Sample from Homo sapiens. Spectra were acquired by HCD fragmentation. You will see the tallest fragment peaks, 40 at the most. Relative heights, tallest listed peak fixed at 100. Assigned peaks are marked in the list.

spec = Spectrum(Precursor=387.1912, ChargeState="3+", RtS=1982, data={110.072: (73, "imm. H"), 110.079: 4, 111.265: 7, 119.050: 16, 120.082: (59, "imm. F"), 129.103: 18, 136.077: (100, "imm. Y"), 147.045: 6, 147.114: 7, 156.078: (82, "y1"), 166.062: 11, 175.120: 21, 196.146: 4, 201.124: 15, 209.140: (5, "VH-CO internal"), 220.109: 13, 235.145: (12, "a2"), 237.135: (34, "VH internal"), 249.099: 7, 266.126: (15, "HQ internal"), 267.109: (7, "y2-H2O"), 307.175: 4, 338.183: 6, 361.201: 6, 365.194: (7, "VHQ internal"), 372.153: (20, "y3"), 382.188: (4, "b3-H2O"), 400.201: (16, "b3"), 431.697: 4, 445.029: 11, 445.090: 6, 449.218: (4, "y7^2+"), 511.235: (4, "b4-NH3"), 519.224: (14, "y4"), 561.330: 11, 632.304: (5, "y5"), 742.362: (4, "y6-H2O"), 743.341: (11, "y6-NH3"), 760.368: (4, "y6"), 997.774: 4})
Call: YVHQLFSQ[Deamidated]H, high
Modified residues: deamidation on Q8; Formula: C54H74N14O15; Theoretical neutral mass: 1158.5458 Da; Bond coverage: 6 of 8; Protein's organism: Homo sapiens; Observed mass: 1158.552 Da